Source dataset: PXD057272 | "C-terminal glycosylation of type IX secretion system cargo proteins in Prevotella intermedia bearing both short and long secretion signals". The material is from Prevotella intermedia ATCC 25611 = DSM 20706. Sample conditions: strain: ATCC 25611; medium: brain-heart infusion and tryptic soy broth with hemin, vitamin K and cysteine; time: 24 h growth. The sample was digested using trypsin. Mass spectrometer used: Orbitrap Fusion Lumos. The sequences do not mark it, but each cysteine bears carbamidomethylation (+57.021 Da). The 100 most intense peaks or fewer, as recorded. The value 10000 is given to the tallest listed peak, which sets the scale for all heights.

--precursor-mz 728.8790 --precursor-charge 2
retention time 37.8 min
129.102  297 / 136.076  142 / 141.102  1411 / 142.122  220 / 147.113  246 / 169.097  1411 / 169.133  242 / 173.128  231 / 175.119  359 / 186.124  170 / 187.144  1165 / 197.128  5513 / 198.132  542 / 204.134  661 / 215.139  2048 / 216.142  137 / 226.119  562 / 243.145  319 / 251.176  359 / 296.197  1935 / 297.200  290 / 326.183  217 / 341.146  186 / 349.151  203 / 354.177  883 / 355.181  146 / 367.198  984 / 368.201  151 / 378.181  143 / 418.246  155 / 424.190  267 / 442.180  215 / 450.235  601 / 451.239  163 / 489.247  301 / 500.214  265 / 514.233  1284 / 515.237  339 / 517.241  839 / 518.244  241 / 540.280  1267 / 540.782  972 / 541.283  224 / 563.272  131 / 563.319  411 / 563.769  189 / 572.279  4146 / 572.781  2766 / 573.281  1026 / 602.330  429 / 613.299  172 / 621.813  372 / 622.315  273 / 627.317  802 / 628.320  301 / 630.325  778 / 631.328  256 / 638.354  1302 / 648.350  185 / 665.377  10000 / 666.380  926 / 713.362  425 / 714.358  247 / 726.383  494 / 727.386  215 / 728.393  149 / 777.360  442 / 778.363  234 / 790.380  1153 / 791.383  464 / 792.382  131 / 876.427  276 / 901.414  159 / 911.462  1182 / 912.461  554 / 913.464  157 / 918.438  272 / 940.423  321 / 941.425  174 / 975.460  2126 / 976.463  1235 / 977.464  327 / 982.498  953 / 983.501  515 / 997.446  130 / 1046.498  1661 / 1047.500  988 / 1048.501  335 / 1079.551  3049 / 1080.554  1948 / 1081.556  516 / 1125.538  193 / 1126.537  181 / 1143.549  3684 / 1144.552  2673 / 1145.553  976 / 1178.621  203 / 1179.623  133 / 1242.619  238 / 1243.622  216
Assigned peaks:
129.10 → y1-H2O
136.08 → imm Y
141.10 → int(PA-CO)
147.11 → y1
169.10 → int(PA)
186.12 → y2-H2O
187.14 → a2
197.13 → b2-H2O
198.13 → b2-H2O iso1
204.13 → y2
215.14 → b2
216.14 → b2 iso1
226.12 → int(PAG)
296.20 → b3-H2O
297.20 → b3-H2O iso1
349.15 → int(GQY)
354.18 → int(PAGQ)
355.18 → int(PAGQ) iso1
367.20 → y3
368.20 → y3 iso1
424.19 → int(YIM(ox))
450.24 → y4-CH4SO
451.24 → y4-CH4SO iso1
514.23 → y4
515.24 → y4 iso1
517.24 → int(PAGQY)
518.24 → int(PAGQY) iso1
540.28 → y10-CH4SO^2
540.78 → y10-CH4SO^2 iso1
541.28 → y10-CH4SO^2 iso2
563.32 → y5-CH4SO
563.77 → y10-NH3^2
572.28 → y10^2
572.78 → y10^2 iso1
573.28 → y10^2 iso2
613.30 → y11-NH3^2
621.81 → y11^2
622.32 → y11^2 iso1
627.32 → y5
628.32 → y5 iso1
630.33 → int(PAGQYI)
631.33 → int(PAGQYI) iso1
726.38 → y6-CH4SO
727.39 → y6-CH4SO iso1
728.39 → y6-CH4SO iso2
790.38 → y6
791.38 → y6 iso1
792.38 → y6 iso2
901.41 → y7-NH3
911.46 → y8-CH4SO
912.46 → y8-CH4SO iso1
913.46 → y8-CH4SO iso2
918.44 → y7
975.46 → y8
976.46 → y8 iso1
977.46 → y8 iso2
982.50 → y9-CH4SO
983.50 → y9-CH4SO iso1
1046.50 → y9
1047.50 → y9 iso1
1048.50 → y9 iso2
1079.55 → y10-CH4SO
1080.55 → y10-CH4SO iso1
1081.56 → y10-CH4SO iso2
1143.55 → y10
1144.55 → y10 iso1
1145.55 → y10 iso2
1178.62 → y11-CH4SO
1179.62 → y11-CH4SO iso1
1242.62 → y11
1243.62 → y11 iso1
Assignment: ITVPAGQYIM(ox)YGK, probability 0.99
Elemental formula: C67H105N15O19S
Calculated mass: 1455.7432 Da
Precursor error: +0.2 ppm
Intensity explained: 77%
Bonds covered: 11 of 12
Precursor neutral mass: 1455.743 Da
Order not shown by the fragments: I1-T2